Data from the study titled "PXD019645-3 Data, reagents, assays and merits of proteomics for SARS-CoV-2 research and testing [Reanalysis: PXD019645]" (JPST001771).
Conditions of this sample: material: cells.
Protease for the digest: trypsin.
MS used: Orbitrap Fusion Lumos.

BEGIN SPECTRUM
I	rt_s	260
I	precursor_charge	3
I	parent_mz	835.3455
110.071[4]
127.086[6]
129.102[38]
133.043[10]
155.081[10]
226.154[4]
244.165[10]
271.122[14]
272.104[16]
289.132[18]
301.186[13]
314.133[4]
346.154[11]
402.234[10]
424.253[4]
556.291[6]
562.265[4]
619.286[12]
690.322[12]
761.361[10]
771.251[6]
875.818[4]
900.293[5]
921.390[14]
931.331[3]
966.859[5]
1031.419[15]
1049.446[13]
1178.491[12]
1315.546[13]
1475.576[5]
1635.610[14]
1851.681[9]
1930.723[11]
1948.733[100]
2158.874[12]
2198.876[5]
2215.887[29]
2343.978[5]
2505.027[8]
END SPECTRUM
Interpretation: C(cam)KGPLPTDC(cam)C(cam)HEQC(cam)AAGC(cam)TGPK
Probability correct: 0.99
Modifications: carbamidomethylation on C1, carbamidomethylation on C9, carbamidomethylation on C10, carbamidomethylation on C14 and carbamidomethylation on C18
Calculated mass: 2503.0171 Da
Error: -1.0 ppm
Backbone bonds with an ion: 20 of 21
Precursor neutral mass: 2503.015 Da
Fragment annotation: {"244.17": "y2", "301.19": "y3", "402.23": "y4", "562.27": "y5", "619.29": "y6", "690.32": "y7", "761.36": "y8", "921.39": "y9", "1049.45": "y10", "1178.49": "y11", "1315.55": "y12", "1475.58": "y13", "1635.61": "y14", "875.82": "y15++", "1851.68": "y16", "1948.73": "y17", "1031.42": "y18++", "2158.87": "y19", "2215.89": "y20", "2343.98": "y21", "289.13": "b2", "346.15": "b3", "556.29": "b5", "129.10": "y1-H2O", "226.15": "y2-H2O", "1930.72": "y17-H2O", "2198.88": "y20-NH3", "271.12": "b2-H2O", "272.10": "b2-NH3", "133.04": "a1", "127.09": "int GP-CO", "155.08": "int GP", "314.13": "int PTD", "771.25": "int PTDC(cam)C(cam)H", "110.07": "immonium H"}